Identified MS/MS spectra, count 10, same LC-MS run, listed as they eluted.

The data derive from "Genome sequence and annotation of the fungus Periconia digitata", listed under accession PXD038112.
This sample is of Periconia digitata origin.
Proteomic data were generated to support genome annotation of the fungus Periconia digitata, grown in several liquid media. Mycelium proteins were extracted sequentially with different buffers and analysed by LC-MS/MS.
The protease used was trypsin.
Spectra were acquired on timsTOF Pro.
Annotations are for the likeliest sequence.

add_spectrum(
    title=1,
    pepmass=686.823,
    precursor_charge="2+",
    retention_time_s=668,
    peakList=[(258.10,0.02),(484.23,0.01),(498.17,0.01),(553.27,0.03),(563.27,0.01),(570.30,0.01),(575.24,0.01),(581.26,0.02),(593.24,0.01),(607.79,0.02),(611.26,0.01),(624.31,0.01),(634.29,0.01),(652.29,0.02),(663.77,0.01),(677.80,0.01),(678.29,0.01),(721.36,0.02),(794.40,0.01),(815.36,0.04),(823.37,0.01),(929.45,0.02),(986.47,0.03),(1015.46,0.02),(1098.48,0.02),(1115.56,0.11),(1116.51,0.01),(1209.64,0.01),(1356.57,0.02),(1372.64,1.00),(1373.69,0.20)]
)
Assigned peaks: {"y6": 721.36, "y8": 929.45, "y9": 986.47, "y11++": 607.79, "b6": 581.26, "b7": 652.29, "b8": 815.36, "b11": 1098.48, "b6-H2O": 563.27, "b7-H2O": 634.29, "a7": 624.31, "p": 1372.64}
Potential peptides: {"SADLGHAYPGEQK": "90%"}
Calculated mass: 1371.6419 Da
Matched intensity: 69%
Residues whose order the peaks leave open: S1-A2, D3-L4, P9-E11, Q12-K13

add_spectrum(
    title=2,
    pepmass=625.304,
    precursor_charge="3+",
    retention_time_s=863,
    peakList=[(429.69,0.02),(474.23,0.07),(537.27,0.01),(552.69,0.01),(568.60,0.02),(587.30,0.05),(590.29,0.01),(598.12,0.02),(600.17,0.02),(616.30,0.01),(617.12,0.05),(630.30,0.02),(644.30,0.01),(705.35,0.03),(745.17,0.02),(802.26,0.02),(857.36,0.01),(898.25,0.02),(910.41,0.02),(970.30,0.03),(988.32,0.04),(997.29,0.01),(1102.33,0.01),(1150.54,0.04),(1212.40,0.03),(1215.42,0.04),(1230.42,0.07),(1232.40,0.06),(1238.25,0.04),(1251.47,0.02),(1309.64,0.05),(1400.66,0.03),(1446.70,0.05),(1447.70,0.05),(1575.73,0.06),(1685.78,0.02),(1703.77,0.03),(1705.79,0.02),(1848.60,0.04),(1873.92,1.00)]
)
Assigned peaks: {"y4": 474.23, "y5": 587.30, "y12": 1309.64, "y13": 1446.70, "y14": 1575.73, "y15": 1703.77, "y15+++": 568.60, "b11": 1150.54, "b12++": 644.30, "b13": 1400.66, "y15-H2O": 1685.78, "y13 M+1": 1447.70}
Potential peptides: {"AVQEHIDATNAHLPSDR": "90%"}
Calculated mass: 1872.9078 Da
Matched intensity: 22%
Residues whose order the peaks leave open: A1-V2, I6-A11, P14-R17

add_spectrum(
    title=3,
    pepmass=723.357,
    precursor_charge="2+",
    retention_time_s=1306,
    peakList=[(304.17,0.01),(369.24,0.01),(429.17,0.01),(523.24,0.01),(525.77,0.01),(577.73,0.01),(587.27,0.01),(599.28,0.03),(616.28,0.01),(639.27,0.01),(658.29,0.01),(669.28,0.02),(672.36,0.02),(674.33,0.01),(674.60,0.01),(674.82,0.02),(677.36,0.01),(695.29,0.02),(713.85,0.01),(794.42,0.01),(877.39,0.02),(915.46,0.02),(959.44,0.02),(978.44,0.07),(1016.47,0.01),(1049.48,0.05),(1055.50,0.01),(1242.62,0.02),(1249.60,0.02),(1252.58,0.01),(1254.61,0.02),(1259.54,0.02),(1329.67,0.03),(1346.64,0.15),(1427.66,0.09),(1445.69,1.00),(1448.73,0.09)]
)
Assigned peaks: {"y7": 877.39, "y8": 978.44, "y9": 1049.48, "y11": 1249.60, "y12": 1346.64, "y5-NH3": 616.28}
Potential peptides: {"VPTVATEDLETDR": "90%"}
Calculated mass: 1444.7046 Da
Matched intensity: 17%
Residues whose order the peaks leave open: T3-V4, E7-R13

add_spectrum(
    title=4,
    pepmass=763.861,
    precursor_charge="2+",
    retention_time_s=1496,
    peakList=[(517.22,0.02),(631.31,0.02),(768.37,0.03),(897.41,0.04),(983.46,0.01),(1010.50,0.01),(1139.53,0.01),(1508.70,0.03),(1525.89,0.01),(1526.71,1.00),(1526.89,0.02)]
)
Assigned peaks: {"y6": 631.31, "y7": 768.37, "y8": 897.41, "y9": 1010.50, "y10": 1139.53, "b4": 517.22, "p": 1526.71}
Potential peptides: {"(pyro)-QYLELEHSSQPGR": "90%"}
Calculated mass: 1525.7161 Da
Matched intensity: 94%
Residues whose order the peaks leave open: Q1-L3, S8-R13

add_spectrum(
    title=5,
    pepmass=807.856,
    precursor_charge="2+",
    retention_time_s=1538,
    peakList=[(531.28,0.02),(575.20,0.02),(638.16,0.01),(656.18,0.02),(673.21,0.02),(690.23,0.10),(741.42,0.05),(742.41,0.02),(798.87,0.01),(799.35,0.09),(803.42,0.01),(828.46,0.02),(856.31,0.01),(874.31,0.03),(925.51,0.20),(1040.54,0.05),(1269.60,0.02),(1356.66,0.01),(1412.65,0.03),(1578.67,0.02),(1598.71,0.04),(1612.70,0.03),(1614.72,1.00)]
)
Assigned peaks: {"y4": 531.28, "y6": 741.42, "y7": 828.46, "y8": 925.51, "y9": 1040.54, "y13": 1412.65, "b6": 575.20, "b7": 690.23, "b9": 874.31, "b7-NH3": 673.21, "b9-H2O": 856.31, "p-H2O++": 798.87, "p-NH3++": 799.35, "p": 1614.72}
Potential peptides: {"SDGSNNDPSPLDQLR": "90%"}
Calculated mass: 1613.7281 Da
Matched intensity: 90%
Residues whose order the peaks leave open: S1-D2, G3-N6, P10-L11, D12-R15

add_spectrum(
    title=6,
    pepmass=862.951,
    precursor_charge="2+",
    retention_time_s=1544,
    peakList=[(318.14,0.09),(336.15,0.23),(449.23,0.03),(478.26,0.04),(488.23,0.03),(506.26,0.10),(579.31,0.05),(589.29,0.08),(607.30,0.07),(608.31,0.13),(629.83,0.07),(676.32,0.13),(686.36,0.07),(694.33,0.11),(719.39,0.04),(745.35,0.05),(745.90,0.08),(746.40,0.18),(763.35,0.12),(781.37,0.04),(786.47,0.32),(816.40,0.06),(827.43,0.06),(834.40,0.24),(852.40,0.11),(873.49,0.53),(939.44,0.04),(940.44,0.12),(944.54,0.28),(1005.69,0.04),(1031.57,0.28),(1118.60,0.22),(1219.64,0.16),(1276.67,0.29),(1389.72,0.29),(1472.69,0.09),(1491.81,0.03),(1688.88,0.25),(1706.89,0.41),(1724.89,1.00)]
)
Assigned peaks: {"y8": 786.47, "y9": 873.49, "y10": 944.54, "y11": 1031.57, "y12": 1118.60, "y13": 1219.64, "y14": 1276.67, "y16++": 745.90, "y17++": 827.43, "b3": 336.15, "b4": 449.23, "b5": 506.26, "b6": 607.30, "b7": 694.33, "b8": 781.37, "b9": 852.40, "b10": 939.44, "y14-H2O++": 629.83, "y15-H2O++": 686.36, "b3-H2O": 318.14, "b6-H2O": 589.29, "b7-H2O": 676.32, "b8-H2O": 763.35, "b9-H2O": 834.40, "a6": 579.31, "p": 1724.89}
Potential peptides: {"AYTLGTSSASPSTVALAK": "99%"}
Calculated mass: 1723.8992 Da
Matched intensity: 73%
Residues whose order the peaks leave open: P11-K18

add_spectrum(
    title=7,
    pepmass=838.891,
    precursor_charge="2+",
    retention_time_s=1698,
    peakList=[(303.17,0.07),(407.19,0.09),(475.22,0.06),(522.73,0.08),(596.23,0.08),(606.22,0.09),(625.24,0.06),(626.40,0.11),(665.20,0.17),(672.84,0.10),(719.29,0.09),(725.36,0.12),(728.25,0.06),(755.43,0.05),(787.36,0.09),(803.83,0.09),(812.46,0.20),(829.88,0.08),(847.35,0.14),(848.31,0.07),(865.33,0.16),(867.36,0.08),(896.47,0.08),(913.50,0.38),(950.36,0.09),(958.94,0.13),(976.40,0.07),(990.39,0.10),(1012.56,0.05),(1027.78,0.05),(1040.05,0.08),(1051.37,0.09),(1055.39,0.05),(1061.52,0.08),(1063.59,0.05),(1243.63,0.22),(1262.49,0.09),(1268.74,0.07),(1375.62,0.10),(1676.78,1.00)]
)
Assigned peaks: {"y2": 303.17, "y5": 626.40, "y6": 755.43, "y7": 812.46, "y8": 913.50, "y9": 1012.56, "b6": 665.20, "b8": 865.33, "b10": 1051.37, "y8-NH3": 896.47, "p-H2O++": 829.88}
Potential peptides: {"SDMTDDVTGEPLIQR": "90%"}
Calculated mass: 1675.7723 Da
Matched intensity: 29%
Residues whose order the peaks leave open: S1-D6, P11-I13, Q14-R15

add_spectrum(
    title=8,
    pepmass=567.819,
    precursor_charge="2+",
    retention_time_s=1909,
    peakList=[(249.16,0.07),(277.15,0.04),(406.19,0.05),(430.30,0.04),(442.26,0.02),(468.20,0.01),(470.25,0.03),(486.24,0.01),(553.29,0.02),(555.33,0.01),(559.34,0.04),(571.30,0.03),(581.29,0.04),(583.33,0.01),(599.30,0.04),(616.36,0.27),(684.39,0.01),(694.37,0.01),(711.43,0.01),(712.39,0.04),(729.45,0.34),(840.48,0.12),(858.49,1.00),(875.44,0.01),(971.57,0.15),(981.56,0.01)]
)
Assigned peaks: {"y4": 430.30, "y5": 559.34, "y6": 616.36, "y7": 729.45, "y8": 858.49, "y9": 971.57, "b2": 277.15, "b3": 406.19, "b8": 875.44, "y7-H2O": 711.43, "y8-H2O": 840.48, "a2": 249.16}
Potential peptides: {"YIELGEGLIK": "99%"}
Calculated mass: 1133.6332 Da
Matched intensity: 88%
Residues whose order the peaks leave open: G7-L8, I9-K10

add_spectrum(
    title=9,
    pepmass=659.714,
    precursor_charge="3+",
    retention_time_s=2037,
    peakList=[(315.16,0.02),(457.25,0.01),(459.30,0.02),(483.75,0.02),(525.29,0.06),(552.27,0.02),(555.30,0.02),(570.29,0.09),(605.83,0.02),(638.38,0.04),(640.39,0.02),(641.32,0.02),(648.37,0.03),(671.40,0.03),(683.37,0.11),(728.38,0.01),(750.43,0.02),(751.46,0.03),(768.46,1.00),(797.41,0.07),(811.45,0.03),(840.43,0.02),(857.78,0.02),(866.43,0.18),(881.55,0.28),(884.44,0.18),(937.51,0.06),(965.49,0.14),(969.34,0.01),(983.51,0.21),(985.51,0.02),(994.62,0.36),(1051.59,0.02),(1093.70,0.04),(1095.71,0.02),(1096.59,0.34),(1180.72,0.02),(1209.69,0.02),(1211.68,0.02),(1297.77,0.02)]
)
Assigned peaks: {"y6": 671.40, "y7": 768.46, "y8": 881.55, "y9": 994.62, "y10": 1093.70, "y11": 1180.72, "b3": 315.16, "b6": 570.29, "b7": 683.37, "b8": 797.41, "b9": 884.44, "b10": 983.51, "b11": 1096.59, "b12": 1209.69, "b6-H2O": 552.27, "b9-H2O": 866.43, "b10-H2O": 965.49, "b10-NH3++": 483.75}
Potential peptides: {"KDAPSALNSVIIPNVTLPK": "99%"}
Calculated mass: 1976.1306 Da
Matched intensity: 85%
Residues whose order the peaks leave open: K1-A3, P4-A6, N14-K19

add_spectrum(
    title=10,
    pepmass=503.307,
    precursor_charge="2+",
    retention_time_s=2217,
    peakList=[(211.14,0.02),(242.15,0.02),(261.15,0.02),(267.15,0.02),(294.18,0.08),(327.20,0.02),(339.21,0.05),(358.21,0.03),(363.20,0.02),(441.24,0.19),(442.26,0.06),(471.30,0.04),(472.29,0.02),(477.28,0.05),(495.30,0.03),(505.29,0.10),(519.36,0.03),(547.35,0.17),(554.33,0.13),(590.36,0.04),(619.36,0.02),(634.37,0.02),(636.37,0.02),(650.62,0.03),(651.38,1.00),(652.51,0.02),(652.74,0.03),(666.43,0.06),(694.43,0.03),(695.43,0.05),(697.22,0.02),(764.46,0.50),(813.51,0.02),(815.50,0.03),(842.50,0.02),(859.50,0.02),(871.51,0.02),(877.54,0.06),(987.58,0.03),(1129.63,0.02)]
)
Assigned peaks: {"y2": 294.18, "y3": 441.24, "y4": 554.33, "y5": 651.38, "y6": 764.46, "y7": 877.54, "b7": 859.50, "b5-H2O": 547.35, "b6-H2O": 694.43, "PIF internal": 358.21, "IPIF internal": 471.30}
Potential peptides: {"QIIPIFFK": "99%"}
Calculated mass: 1004.6059 Da
Matched intensity: 72%
Residues whose order the peaks leave open: none